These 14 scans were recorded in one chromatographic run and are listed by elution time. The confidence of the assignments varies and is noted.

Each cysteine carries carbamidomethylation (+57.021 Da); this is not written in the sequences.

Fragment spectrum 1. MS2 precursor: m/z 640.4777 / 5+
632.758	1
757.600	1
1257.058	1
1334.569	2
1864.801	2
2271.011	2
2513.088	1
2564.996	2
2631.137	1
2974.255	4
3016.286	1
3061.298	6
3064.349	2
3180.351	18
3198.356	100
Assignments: no ion series assigned
Proposed sequence: no confident match

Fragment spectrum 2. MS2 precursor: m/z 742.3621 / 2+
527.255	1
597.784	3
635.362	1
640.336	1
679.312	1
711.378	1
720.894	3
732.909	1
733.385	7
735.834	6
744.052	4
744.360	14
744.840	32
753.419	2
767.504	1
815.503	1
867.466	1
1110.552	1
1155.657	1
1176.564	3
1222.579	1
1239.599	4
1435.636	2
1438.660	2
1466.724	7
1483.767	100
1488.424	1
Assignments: 1239.599 [y11]; 753.419 [y7]; 1110.552 [y10]; 527.255 [y5]; 1222.579 [y11-NH3]; 867.466 [y8]; 640.336 [y6]
Proposed sequence: MLEDQNLIS(+27.99)AHGK [unlikely, 30%]; else MLEDQNLISAHGK(+27.99) [unlikely, 5%]
The doubt is over which residue is modified.

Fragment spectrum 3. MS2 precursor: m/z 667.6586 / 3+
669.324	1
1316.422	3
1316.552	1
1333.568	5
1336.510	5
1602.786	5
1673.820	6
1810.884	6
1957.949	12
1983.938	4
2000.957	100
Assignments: 2000.957 [precursor]; 1673.820 [y16]; 1810.884 [y17]; 1602.786 [y15]
Proposed sequence: (+43.01)-FHAGANVGCGRDHTLFAK [possible, 40%]

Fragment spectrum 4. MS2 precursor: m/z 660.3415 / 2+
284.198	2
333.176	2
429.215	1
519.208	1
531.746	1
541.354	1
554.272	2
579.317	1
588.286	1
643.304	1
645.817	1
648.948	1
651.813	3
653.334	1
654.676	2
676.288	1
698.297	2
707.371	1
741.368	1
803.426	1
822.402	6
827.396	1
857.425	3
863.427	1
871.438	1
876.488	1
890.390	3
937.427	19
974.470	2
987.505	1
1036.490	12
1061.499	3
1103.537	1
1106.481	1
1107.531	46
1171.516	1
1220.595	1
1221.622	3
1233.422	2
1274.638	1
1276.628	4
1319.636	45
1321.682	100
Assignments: 1107.531 [y10]; 937.427 [y8]; 1036.490 [y9]; 822.402 [y7]; 284.198 [b3]; 554.272 [y10^2]; 333.176 [y3]; 987.505 [b9]; 579.317 [y5]; 1220.595 [y11]; 741.368 [b7]; 707.371 [y6]
Proposed sequence: VIAVDDQFVN(+0.98)AK [probable, 85%]
Intensity explained: 33% | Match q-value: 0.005 | Taxon: Escherichia coli | Order taken from the database: F8-V9, N10-K12

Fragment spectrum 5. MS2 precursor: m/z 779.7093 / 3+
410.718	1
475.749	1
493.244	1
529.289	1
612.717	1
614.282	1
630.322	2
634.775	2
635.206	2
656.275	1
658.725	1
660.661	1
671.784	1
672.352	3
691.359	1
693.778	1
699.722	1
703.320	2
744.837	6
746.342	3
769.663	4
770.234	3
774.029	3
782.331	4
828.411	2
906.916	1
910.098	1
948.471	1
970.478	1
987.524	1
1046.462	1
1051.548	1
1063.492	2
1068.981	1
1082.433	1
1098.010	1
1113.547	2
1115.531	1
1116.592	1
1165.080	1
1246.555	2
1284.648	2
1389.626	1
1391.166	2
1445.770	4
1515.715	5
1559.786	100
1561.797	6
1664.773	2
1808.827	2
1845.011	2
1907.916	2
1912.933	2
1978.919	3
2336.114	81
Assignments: 774.029 [precursor-NH3^3]; 1978.919 [y17]; 672.352 [y5]; 703.320 [y11-H2O^2]; 1907.916 [y16]; 1808.827 [y15]; 1063.492 [y8]; 906.916 [b17^2]; 1046.462 [y8-NH3]; 948.471 [y7]; 1098.010 [y19^2]; 1389.626 [b14]
Proposed sequence: AASEAVKDAALSCDQ(+0.98)FFVNHR [possible, 60%]; else AASEAVKDAALSCDQFFVN(+0.98)HR [unlikely, 20%]
The doubt is over which residue is modified.

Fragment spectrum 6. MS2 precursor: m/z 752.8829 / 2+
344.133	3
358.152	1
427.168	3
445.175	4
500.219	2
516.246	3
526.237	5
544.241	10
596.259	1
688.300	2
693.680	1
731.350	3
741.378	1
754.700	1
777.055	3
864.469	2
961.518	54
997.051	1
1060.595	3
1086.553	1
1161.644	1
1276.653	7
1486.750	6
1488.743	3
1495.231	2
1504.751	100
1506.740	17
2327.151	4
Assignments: 1504.751 [precursor]; 961.518 [y9]; 544.241 [b5]; 1276.653 [y12]; 526.237 [b5-H2O]; 445.175 [b4]; 1060.595 [y10]; 344.133 [b3]; 427.168 [b4-H2O]; 516.246 [a5]; 864.469 [y8]; 1161.644 [y11]
Proposed sequence: PMDTVPLVMMAATK [probable, 90%]
Intensity explained: 79% | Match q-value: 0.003 | Taxon: Escherichia coli | Order taken from the database: P1-M2, L7-K14

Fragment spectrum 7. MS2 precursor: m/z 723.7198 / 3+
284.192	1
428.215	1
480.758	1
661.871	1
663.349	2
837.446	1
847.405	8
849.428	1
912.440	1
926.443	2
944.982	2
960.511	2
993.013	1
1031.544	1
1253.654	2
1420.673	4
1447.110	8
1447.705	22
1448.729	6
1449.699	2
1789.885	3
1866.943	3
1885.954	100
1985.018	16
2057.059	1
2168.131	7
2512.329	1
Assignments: 1885.954 [y19]; 1985.018 [y20]; 847.405 [y9]; 960.511 [y10]; 993.013 [y20^2]; 284.192 [b3]; 1031.544 [y11]; 837.446 [y17^2]; 480.758 [y10^2]; 661.871 [b13^2]
Proposed sequence: IAVPDGEKTLNAIDS(+27.99)LAASGAK [unlikely, 20%]; else IAVPDGEKTLNAIDSLAAS(+27.99)GAK [unlikely, 20%]
The doubt is over which residue is modified.

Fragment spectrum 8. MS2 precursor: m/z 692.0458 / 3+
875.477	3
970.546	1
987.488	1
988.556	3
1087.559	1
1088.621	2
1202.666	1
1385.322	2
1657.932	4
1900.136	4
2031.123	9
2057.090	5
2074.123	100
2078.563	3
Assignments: 2074.123 [precursor]; 1657.932 [y15]; 875.477 [y8]; 988.556 [y9]; 970.546 [y9-H2O]; 1202.666 [y11]; 987.488 [b8]
Proposed sequence: (+43.01)-MNKTQLIDVIAEKAELSK [unlikely, 35%]

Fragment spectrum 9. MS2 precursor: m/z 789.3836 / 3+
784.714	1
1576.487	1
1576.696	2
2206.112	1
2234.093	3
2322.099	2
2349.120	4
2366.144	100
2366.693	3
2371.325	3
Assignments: no ion series assigned
Proposed sequence: not identified

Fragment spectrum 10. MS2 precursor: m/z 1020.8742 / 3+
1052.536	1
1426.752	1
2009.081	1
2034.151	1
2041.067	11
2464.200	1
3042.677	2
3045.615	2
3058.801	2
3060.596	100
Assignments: 3060.596 [precursor]; 1426.752 [y26^2]; 2009.081 [b18]; 1052.536 [y10]; 2034.151 [y19]
Proposed sequence: HAEFLAQDDGVIHLLHVLPGS(+27.99)ASLSLHR [unlikely, 10%]; else HAEFLAQDDGVIHLLHVLPGSASLS(+27.99)LHR [unlikely, 10%]; else HAEFLAQDDGVIHLLHVLPGSAS(+27.99)LSLHR [unlikely, 10%]
The doubt is over which residue is modified.

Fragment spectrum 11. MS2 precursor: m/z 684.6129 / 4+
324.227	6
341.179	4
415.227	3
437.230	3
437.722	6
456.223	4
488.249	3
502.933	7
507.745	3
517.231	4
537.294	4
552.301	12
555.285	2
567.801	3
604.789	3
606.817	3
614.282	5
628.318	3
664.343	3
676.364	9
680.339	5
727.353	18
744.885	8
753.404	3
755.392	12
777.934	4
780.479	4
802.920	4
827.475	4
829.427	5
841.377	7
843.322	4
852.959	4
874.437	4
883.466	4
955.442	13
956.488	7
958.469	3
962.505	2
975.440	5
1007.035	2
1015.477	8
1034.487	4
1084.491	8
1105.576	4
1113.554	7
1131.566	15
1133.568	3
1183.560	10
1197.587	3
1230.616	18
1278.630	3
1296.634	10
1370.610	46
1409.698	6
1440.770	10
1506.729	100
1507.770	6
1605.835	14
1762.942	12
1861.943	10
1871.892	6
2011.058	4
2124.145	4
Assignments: 1230.616 [b12]; 1131.566 [b11]; 1440.770 [b14]; 1015.477 [b10-NH3]; 744.885 [y14-NH3^2]; 1113.554 [b11-H2O]; 841.377 [y8]; 437.722 [b8^2]; 324.227 [int. PIL]; 874.437 [b8]; 802.920 [y15^2]; 664.343 [b13^2]; 507.745 [b10-H2O^2]; 488.249 [b9^2]; 1278.630 [y12-NH3]; 606.817 [b12-H2O^2]; 753.404 [y14^2]; 958.469 [b9-NH3]
Proposed sequence: MSKGEELVTGVVPILVELDGDVNGHK [possible, 40%]

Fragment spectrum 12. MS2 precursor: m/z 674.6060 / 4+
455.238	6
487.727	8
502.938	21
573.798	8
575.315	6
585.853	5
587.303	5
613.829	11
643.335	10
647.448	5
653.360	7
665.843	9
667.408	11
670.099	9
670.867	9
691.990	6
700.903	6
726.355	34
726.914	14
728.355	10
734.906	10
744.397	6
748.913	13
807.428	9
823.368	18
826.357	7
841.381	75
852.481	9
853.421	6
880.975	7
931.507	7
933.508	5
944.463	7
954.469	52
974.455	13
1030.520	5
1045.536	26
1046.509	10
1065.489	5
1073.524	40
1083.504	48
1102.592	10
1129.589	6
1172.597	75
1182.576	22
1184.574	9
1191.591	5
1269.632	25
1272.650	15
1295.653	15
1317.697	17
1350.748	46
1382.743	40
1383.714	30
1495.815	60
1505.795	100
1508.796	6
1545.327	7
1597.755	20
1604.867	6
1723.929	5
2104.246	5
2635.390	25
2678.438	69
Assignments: 1505.795 [y14]; 1172.597 [b11-H2O]; 841.381 [y8]; 1495.815 [b14-H2O]; 954.469 [y9]; 1083.504 [y10]; 1382.743 [b13-H2O]; 1073.524 [b10-H2O]; 726.355 [y7]; 1383.714 [b13-NH3]; 1269.632 [b12-H2O]; 1182.576 [y11]; 823.368 [y8-H2O]; 1295.653 [y12]; 748.913 [b14-NH3^2]; 974.455 [b9-H2O]; 852.481 [y16^2]; 670.099 [precursor-H2O^4]; 487.727 [b9-H2O^2]; 880.975 [y17^2]; 931.507 [y18^2]; 1604.867 [y15]; 744.397 [y14-H2O^2]; 455.238 [y4]; 1065.489 [y10-H2O]; 587.303 [b11-NH3^2]; 1723.929 [b16-H2O]
Proposed sequence: SK(+43.01)GEELFTGVVPILVELDGDVNGHK [likely, 75%]; else (+43.01)-SKGEELFTGVVPILVELDGDVNGHK [unlikely, 10%]
The doubt is over which residue is modified.

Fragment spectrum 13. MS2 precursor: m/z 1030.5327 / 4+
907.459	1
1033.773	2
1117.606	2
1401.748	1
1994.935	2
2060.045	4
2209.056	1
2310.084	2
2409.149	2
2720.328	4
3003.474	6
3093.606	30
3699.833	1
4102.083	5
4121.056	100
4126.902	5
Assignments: 2310.084 [b23]; 3699.833 [b35-H2O]; 2209.056 [b22]
Proposed sequence: QSDVVVAVVGEAQGMAHEASSRTDITIPQS(+27.99)QRDLIAALK [unlikely, 5%]; else QS(+27.99)DVVVAVVGEAQGMAHEASSRTDITIPQSQRDLIAALK [unlikely, 5%]; else QSDVVVAVVGEAQGMAHEAS(+27.99)SRTDITIPQSQRDLIAALK [unlikely, 5%]; else QSDVVVAVVGEAQGMAHEASS(+27.99)RTDITIPQSQRDLIAALK [unlikely, 5%]
The doubt is over which residue is modified.

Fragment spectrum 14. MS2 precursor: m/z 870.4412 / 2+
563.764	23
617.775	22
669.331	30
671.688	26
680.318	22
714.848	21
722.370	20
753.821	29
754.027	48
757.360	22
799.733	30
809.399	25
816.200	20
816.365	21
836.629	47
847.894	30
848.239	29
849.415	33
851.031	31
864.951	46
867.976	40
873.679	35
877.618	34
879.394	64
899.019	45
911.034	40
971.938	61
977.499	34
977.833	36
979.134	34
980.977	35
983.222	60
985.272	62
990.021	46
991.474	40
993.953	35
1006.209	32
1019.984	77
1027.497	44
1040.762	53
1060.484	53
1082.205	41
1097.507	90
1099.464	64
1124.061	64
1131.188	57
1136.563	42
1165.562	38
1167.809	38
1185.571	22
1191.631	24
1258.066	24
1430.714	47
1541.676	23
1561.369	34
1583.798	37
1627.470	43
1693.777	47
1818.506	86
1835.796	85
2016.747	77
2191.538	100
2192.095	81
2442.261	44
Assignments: 977.499 [b9]; 849.415 [y7]
Proposed sequence: ASFDKANRSSIHSYR at M+1 [possible, 60%]

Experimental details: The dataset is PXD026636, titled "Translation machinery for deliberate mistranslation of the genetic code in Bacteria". This sample is of Escherichia coli origin. Recorded for this sample: material: affinity-purified GFP-mCherry reporter protein; extract: trypsin and chymotrypsin digest. The digestion used trypsin. Tandem mass spectra were obtained on timsTOF Pro.